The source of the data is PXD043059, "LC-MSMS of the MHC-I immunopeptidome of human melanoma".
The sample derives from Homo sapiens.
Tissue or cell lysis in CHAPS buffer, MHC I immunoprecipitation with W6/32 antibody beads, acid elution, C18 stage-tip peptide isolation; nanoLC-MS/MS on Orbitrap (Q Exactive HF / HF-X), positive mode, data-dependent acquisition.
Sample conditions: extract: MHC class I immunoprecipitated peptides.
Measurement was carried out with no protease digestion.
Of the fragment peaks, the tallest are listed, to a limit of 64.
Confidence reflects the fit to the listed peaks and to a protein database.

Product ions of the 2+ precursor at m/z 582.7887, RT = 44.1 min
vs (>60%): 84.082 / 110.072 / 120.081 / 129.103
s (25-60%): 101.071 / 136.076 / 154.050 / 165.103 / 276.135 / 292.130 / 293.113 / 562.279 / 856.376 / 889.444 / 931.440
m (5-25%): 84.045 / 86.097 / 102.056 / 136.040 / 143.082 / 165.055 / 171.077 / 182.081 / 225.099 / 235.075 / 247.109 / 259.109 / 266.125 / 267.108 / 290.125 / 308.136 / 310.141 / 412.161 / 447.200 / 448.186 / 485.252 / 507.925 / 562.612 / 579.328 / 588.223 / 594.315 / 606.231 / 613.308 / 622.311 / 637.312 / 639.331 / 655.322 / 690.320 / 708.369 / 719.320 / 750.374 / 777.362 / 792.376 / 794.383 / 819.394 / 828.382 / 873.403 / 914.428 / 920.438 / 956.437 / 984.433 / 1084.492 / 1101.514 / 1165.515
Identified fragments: 182.081 = y1, 448.186 = y3, 690.320 = y5, 889.444 = y7, 276.135 = b2, 293.113 = y2-18, 259.109 = b2-17, 84.045 = immonium E-18, 84.082 = immonium K-17, 86.097 = immonium L/I, 101.071 = immonium Q, 102.056 = immonium E, 110.072 = immonium H, 120.081 = immonium F, 136.076 = immonium Y
Assignment: FQAKLEHEY (0.95)
Precursor error: +1.5 ppm; Cleavages seen: 4 of 8; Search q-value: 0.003; Observed mass: 1163.563 Da
Probably mixed in: SM[+15.9949]HSFLHQY (2+, m/z 583.26): 235.075 = b2, 310.141 = y2, 447.200 = y3, 719.320 = b6, 794.383 = y6, 856.376 = b7, 931.440 = y7, 984.433 = b8